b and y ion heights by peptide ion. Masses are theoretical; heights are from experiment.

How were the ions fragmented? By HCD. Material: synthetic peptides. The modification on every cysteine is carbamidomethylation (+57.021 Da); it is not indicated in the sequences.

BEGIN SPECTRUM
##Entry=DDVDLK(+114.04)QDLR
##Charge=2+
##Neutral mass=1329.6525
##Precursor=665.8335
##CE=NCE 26
        m/z  norm. int.  assignment
     773.43         999        y(5)
    1001.54         989        y(7)
     531.29         759        y(4)
     288.20         719        y(2)
     550.81         609     y(8) 2+
     445.16         529        b(4)
     886.51         500        y(6)
     501.27         360     y(7) 2+
     558.24         350        b(5)
     231.06         320        b(2)
    1043.46         310        b(8)
     403.23         260        y(3)
     330.13         250        b(3)
     800.38         220        b(6)
     175.12         210        y(1)
     443.76         210     y(6) 2+
     608.32         110     y(9) 2+
    1100.61          90        y(8)
    1156.55          90        b(9)
     928.44          50        b(7)
     387.22          30     y(5) 2+
END SPECTRUM

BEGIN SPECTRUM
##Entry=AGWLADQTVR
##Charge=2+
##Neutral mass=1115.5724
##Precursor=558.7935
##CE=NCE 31
        m/z  norm. int.  assignment
     689.36         999        y(6)
     802.44         599        y(7)
     315.15         470        b(3)
     618.32         350        y(5)
     503.29         200        y(4)
     428.23          70        b(4)
     175.12          60        y(1)
     375.24          50        y(3)
     274.19          30        y(2)
     129.07          20        b(2)
     499.27          20        b(5)
     988.52          20        y(8)
    1045.54          20        y(9)
     494.76          10     y(8) 2+
END SPECTRUM

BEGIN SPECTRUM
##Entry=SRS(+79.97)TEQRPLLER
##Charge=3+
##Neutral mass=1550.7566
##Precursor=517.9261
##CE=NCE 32
        m/z  norm. int.  assignment
     456.27         999     y(7) 2+
     627.38         619        y(5)
     175.12         430        y(1)
     571.32         230     y(9) 2+
     641.23         140        b(5)
     463.20         130     b(7) 2+
     689.33         130    b(11) 2+
     244.14          90        b(2)
     314.19          80     y(5) 2+
     304.16          70        y(2)
     411.14          70        b(3)
     417.25          70        y(3)
     520.80          70     y(8) 2+
     654.82          70    y(10) 2+
     624.81          60    b(10) 2+
     392.25          40     y(6) 2+
END SPECTRUM